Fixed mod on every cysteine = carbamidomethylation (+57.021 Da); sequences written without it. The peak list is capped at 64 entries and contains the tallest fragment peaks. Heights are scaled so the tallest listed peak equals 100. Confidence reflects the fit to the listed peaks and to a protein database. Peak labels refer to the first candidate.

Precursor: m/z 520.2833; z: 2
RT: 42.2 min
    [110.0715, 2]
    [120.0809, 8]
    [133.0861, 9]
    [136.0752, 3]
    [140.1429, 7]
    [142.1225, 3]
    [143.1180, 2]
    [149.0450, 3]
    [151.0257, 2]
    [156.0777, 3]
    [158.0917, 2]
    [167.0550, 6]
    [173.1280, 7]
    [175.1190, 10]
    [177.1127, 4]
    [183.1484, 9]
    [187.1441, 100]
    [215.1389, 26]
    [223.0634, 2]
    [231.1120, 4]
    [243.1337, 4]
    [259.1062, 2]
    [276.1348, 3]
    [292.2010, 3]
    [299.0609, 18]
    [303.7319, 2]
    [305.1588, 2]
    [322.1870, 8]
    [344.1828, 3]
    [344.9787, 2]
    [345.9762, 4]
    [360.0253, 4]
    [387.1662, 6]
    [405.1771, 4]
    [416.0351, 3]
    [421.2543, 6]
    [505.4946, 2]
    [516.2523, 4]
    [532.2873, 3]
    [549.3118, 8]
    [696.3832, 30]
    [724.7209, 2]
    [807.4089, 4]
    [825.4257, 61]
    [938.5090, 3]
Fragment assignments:
- y1 +R, 175.12
- y2 +F, 322.19
- y3 +V, 421.25
- y4 +Q, 549.31
- y5 +F, 696.38
- y6 +E, 825.43
- y7 +L, 938.51
- b2 +TL, 215.14
- b3 +E, 344.18
- y1-NH3, 158.09
- y2-NH3, 305.16
- y4-NH3, 532.29
- y6-H2O, 807.41
- a2, 187.14
- internal-LE, 243.13
- internal-FQ, 276.13
- internal-EFQ-H2O, 387.17
- internal-EFQ, 405.18
- F immonium, 120.08
Best match: TLEFQVFR [0.99]
PTMs: none | Mass error: +2.1 ppm | Explained intensity: 72% | Backbone bonds with an ion: 7 of 7 | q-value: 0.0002 | Species: Homo sapiens | Order not fixed by the main ion series: none

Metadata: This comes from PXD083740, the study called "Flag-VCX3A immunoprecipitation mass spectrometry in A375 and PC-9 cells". Sample organism: Homo sapiens. Conditions of this sample: material: nuclear extract; genotype: doxycycline-inducible 3xFlag-VCX3A; extract: anti-Flag immunoprecipitate. The digesting enzyme was trypsin. Which instrument and fragmentation? Q Exactive HF and HCD.